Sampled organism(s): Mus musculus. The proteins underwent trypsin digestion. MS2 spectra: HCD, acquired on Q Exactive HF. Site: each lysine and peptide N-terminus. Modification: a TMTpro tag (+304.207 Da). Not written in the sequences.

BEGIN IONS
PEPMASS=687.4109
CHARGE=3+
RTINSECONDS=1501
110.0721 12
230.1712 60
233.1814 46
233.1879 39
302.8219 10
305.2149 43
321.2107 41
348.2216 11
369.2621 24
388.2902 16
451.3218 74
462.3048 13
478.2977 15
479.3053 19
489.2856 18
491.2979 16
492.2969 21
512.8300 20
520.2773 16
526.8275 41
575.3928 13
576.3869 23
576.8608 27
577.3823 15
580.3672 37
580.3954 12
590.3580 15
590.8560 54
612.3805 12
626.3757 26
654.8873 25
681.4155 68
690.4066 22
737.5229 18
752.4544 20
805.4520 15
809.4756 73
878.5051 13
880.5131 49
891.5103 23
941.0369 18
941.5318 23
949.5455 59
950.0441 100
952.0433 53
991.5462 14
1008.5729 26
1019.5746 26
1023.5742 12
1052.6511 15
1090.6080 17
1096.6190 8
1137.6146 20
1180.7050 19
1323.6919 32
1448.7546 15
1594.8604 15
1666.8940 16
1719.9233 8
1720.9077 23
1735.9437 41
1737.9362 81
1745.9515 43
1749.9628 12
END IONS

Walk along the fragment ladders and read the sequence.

The precursor is at m/z 687.4109, its charge is 3+, and its neutral mass is 2059.211 Da.

The y series goes from the C-terminus, and its starting value is water plus a proton (19.018):
y1 451.3218: +432.3040 = K(+304.21)
y2 580.3672: +129.0454 = E
y3 681.4155: +101.0483 = T
y4 752.4544: +71.0389 = A
y5 809.4756: +57.0212 = G
y6 880.5131: +71.0375 = A
y7 1008.5729: +128.0598 = Q
y8 1137.6146: +129.0417 = E
y9 1323.6919: +186.0773 = W
MH+ exceeds the last y ion by 736.53, corresponding to K(+304.21) with the terminal +304.21

b ladder as read from the N-terminus, with a proton (1.007) as the base:
b1 737.5229: +736.5156 = K(+304.21) with the terminal +304.21
b3 1052.6511: +315.1282 = a gap, perhaps E + W
b4 1180.7050: +128.0539 = Q

So the match is KWEQAGATEK, and its mass works out to 2059.188 Da.

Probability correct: 99%
Marked peaks:
451.3218 → y1
580.3672 → y2
681.4155 → y3
752.4544 → y4
809.4756 → y5
880.5131 → y6
1008.5729 → y7
1137.6146 → y8
1323.6919 → y9
737.5229 → b1
369.2621 → b1 2+
462.3048 → b2 2+
1052.6511 → b3
526.8275 → b3 2+
1180.7050 → b4
590.8560 → b4 2+
626.3757 → b5 2+
654.8873 → b6 2+
690.4066 → b7 2+
805.4520 → b9 2+
991.5462 → y7-NH3
305.2149 → tag ion